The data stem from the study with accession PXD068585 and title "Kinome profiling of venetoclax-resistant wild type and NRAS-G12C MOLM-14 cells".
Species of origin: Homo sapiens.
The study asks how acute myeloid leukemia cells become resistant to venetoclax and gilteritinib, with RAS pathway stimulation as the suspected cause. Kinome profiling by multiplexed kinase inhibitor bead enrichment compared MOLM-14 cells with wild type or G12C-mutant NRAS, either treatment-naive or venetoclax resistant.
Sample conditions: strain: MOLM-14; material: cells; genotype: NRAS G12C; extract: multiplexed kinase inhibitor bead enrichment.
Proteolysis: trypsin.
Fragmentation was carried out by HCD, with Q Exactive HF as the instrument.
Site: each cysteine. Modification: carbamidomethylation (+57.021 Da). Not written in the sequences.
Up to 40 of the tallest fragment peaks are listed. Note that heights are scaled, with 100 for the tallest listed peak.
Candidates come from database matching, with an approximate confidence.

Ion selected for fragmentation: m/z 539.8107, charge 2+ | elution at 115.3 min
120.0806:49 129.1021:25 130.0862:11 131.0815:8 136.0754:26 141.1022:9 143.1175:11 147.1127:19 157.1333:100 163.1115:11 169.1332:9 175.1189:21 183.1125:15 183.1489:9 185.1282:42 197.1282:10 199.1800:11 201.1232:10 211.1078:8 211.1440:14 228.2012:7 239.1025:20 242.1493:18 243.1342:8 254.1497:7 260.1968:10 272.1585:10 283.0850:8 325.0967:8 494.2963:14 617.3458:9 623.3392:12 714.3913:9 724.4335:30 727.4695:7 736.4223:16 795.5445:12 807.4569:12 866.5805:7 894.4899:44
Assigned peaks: 120.0806 [immonium F] | 129.1021 [y1-H2O] | 130.0862 [y1-NH3] | 147.1127 [y1] | 157.1333 [a2] | 183.1125 [internal LS-H2O] | 185.1282 [b2] | 201.1232 [internal LS] | 243.1342 [internal LE] | 254.1497 [b3-H2O] | 260.1968 [y2] | 272.1585 [b3] | 494.2963 [y4] | 623.3392 [y5] | 736.4223 [y6] | 807.4569 [y7] | 894.4899 [y8]
Matches:
1) ALSALESFLK - almost certain, 99%
Modified residues: none
Formula: C50H83N11O15
Calculated monoisotopic mass: 1077.6070 Da
Error: -0.2 ppm
Protein match: DNA-dependent protein kinase catalytic subunit (PRKDC, P78527)
Species: Homo sapiens
Precursor neutral mass: 1077.607 Da
Peptide ends: one end was not made by the enzyme